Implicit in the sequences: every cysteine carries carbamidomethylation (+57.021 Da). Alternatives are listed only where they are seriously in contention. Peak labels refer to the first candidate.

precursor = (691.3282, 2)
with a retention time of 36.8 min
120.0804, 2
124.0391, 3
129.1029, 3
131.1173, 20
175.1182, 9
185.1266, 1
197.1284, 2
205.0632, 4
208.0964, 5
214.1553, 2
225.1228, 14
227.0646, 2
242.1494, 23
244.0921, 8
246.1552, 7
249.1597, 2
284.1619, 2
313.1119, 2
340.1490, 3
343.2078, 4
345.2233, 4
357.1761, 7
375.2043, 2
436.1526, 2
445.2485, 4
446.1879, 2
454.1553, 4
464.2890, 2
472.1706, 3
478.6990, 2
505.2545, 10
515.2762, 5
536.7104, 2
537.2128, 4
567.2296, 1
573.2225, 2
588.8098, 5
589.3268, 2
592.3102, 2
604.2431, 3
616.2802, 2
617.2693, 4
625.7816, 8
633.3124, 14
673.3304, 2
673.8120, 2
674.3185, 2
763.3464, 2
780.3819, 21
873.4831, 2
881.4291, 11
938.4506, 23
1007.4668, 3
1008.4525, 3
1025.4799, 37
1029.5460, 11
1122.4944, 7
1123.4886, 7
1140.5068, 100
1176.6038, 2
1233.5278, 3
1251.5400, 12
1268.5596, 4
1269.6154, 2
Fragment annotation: y1 +R 175.1182; y2 +A 246.1552; y3 +V 345.2233; y4 +C 505.2545; y5 +Q 633.3124; y6 +F 780.3819; y7 +T 881.4291; y8 +G 938.4506; y9 +S 1025.4799; y10 +D 1140.5068; y11 +Q 1268.5596; b2 +LQ 242.1494; b3 +D 357.1761; y5-NH3 616.2802; y6-NH3 763.3464; y9-H2O 1007.4668; y9-NH3 1008.4525; y10-H2O 1122.4944; y10-NH3 1123.4886; y11-NH3 1251.5400; y11-H2O++ 625.7816; b2-NH3 225.1228; b3-NH3 340.1490; a2 214.1553; internal QD 244.0921; internal TFQC 537.2128; immonium F 120.0804
Best match: LQDSGTFQCVAR [very strong, 99%]
Chemical formula: C57H92N18O20S
Monoisotopic mass: 1380.6456 Da
Precursor error: -2.7 ppm
Backbone bonds with an ion: 11 of 11
Protein match: Inactive tyrosine-protein kinase 7 (PTK7, Q13308)
Measured neutral mass: 1380.642 Da
Order not shown by the fragments: none

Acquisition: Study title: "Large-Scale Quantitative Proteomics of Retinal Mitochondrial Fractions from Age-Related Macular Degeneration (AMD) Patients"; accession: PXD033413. The sample material stems from Homo sapiens. Conditions of this sample: material: retinal pigment epithelium, organelle-enriched fraction; clinical group: early AMD (Minnesota Grading System stage 2). The digesting enzyme was trypsin. Instrument used: Orbitrap Fusion Lumos.